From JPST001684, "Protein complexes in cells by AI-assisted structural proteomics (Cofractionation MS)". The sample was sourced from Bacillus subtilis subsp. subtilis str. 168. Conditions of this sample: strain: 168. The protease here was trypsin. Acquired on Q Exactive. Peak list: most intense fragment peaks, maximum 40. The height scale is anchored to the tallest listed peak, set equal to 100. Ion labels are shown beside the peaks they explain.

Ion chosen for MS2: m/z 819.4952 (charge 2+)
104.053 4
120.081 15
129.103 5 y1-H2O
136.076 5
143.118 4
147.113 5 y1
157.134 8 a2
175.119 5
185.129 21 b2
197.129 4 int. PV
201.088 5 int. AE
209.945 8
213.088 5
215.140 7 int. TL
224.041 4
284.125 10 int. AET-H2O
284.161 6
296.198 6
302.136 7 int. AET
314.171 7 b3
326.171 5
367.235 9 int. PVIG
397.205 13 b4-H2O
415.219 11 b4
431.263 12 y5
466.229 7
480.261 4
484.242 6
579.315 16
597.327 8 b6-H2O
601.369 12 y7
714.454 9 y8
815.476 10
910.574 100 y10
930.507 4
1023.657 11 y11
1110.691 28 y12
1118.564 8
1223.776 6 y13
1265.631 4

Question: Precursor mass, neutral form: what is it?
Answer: (m/z − 1.00728) × 2 = 1636.976 Da.

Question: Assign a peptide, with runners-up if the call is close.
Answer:
  IAETLSIPVIGIGAGVK [99%]